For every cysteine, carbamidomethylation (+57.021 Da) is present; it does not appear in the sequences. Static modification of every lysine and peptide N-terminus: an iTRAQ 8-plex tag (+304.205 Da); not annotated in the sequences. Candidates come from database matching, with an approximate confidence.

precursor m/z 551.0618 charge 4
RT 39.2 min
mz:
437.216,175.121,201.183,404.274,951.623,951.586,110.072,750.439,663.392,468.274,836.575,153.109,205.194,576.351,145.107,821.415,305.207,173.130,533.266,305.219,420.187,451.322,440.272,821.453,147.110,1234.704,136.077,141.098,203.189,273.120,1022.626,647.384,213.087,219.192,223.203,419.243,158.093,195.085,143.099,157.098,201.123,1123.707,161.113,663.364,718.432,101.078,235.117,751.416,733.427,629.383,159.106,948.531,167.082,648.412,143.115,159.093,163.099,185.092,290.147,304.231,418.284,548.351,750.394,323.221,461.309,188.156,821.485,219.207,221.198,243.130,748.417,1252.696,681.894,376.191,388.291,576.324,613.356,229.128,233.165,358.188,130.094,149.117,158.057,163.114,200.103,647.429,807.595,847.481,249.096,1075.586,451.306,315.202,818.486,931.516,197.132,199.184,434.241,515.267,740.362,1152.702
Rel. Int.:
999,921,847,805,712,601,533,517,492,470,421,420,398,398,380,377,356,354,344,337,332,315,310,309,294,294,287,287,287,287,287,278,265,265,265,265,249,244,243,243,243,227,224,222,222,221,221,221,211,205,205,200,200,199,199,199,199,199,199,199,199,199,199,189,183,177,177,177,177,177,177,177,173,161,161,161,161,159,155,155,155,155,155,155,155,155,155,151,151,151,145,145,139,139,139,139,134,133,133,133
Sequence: VKDAETQASLLFDR
How sure: confident, 99%
Modifications: only the fixed ones
Elemental formula: C83[13C]14H161N25[15N]2O30
Monoisotopic mass: 2200.2313 Da
Mass error: -6.0 ppm
Cleavages seen: 10 of 13
Protein's organism: Felis catus
Assignments: [(437.22, "y3"), (175.12, "y1"), (404.27, "b1"), (951.62, "b3"), (663.39, "y5"), (836.58, "b2"), (576.35, "b5++"), (533.27, "y4-NH3"), (420.19, "y3-NH3"), (821.45, "y7"), (1234.70, "b6-H2O"), (273.12, "y2-NH3"), (1022.63, "b4"), (158.09, "y1-NH3"), (290.15, "y2"), (748.42, "internal KDAE"), (681.89, "b7-H2O++"), (931.52, "y8-H2O")]

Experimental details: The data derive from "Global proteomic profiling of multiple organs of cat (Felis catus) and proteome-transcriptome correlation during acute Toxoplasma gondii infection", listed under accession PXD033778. Organism: Felis catus. The digesting enzyme was trypsin. Acquisition instrument: TripleTOF 5600.